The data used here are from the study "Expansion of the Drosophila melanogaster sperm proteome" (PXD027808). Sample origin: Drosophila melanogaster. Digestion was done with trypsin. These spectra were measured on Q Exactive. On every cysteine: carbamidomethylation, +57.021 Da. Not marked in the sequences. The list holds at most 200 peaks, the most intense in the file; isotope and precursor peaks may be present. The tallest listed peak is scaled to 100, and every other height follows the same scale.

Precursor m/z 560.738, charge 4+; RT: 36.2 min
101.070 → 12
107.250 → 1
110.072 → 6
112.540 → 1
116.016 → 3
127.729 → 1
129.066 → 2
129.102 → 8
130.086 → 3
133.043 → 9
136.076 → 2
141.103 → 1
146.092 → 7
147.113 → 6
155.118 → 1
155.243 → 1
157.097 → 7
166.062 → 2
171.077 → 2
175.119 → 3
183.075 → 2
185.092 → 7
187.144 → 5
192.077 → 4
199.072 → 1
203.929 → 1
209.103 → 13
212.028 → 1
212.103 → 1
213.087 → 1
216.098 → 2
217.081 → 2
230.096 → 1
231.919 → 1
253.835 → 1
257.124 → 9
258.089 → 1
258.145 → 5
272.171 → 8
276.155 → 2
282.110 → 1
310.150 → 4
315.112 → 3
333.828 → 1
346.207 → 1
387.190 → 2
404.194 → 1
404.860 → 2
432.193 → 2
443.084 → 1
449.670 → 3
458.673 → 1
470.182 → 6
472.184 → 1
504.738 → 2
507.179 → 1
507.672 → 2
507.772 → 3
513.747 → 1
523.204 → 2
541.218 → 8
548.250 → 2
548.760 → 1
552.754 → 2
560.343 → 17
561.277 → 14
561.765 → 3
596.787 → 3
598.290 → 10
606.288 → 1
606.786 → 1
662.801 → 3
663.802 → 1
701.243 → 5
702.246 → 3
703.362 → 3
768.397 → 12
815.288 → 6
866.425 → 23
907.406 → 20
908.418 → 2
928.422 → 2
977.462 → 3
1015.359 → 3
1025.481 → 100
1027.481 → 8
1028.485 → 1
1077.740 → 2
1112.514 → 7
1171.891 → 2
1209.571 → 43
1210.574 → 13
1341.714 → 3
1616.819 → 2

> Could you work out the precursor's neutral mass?
2238.923 Da. Working: subtract the proton mass 1.00728 from the m/z, then multiply by 4.

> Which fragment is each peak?
147.11: y(1) +K | 276.16: y(2) +E | 598.29: y(5) +GHQ | 768.40: y(7) +GL | 928.42: y(8) +C | 1025.48: y(9) +P | 1112.51: y(10) +S | 1209.57: y(11) +P | 662.80: y(12)^2 +D | 209.10: b(2) +AH | 310.15: b(3) +T | 470.18: b(4) +C | 541.22: b(5) +A | 701.24: b(6) +C | 815.29: b(7) +N | 458.67: b(8)^2 +T | 129.10: y(1)-18 | 130.09: y(1)-17 | 258.15: y(2)-18 | 387.19: y(3)-17 | 548.25: y(10)-17^2 | 523.20: b(5)-18 | 449.67: b(8)-18^2 | 507.18: b(9)-18^2 | 507.67: b(9)-17^2 | 157.10: internal-PS-28 | 185.09: internal-PS | 199.07: internal-TD-18 | 213.09: internal-DP | 216.10: internal-NT | 217.08: internal-TD | 230.10: internal-PC-28 | 258.09: internal-PC | 315.11: internal-PCG | 101.07: imm. Q | 110.07: imm. H | 133.04: imm. C(cam) | 702.25: b(6)+i | 1210.57: y(11)+i

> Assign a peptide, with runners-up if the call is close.
* AHTCACNTDPSPCGLGHQEK [0.99]

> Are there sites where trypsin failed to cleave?
Missed sites: 0.